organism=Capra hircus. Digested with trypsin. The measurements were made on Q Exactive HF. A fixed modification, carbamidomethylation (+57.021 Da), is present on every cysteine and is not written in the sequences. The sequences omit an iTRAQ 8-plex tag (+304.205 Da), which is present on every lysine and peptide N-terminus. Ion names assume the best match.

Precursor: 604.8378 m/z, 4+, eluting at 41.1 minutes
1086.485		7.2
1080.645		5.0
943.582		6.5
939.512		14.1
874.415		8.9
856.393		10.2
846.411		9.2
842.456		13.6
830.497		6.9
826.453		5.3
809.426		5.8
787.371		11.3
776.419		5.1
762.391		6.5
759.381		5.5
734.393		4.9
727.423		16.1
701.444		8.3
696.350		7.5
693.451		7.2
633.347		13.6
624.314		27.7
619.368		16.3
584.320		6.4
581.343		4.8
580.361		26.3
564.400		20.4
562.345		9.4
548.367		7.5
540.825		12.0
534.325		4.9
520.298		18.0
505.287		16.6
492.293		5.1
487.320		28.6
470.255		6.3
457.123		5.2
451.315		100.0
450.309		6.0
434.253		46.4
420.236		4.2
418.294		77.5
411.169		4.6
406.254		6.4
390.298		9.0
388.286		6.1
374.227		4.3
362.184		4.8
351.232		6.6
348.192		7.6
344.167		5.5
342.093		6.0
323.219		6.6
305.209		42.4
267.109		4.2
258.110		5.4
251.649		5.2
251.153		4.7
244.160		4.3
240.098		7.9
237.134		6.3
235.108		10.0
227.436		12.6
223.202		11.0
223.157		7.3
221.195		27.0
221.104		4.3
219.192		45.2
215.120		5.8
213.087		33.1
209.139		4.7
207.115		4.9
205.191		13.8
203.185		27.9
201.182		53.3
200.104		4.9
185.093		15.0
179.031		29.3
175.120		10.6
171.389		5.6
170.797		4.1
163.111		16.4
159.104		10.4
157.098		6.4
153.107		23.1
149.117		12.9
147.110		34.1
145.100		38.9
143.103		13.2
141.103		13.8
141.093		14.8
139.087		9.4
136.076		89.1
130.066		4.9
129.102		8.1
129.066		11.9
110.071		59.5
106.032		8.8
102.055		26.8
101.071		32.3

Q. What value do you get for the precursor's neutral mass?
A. 2415.322 Da, from (m/z − 1.00728) × 4.

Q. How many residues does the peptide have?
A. Its length is 15 residues.

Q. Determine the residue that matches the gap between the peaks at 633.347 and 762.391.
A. The spacing of 129.044 matches glutamate (E), whose residue mass is 129.043.

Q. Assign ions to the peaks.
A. 101.071 (Imm-Q); 102.055 (Imm-E); 110.071 (Imm-H); 136.076 (Imm-Y); 305.209 (cleaved tag); 348.192 (int(AYL)); 351.232 (y3^2+); 406.254 (a1); 434.253 (b1); 451.315 (y1); 505.287 (b2); 540.825 (y6^2+); 564.400 (y2); 633.347 (b3); 734.393 (a4); 762.391 (b4); 830.497 (y4); 943.582 (y5); 1080.645 (y6)

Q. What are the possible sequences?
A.
#1 EAQEQAYLVHIEHLK	99%

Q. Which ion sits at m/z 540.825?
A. The signal at m/z 540.825 corresponds to y6^2+, namely the last 6 residues (HIEHLK), charge 2+.

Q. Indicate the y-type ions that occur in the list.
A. y1, y2, y3, y4, y5 and y6.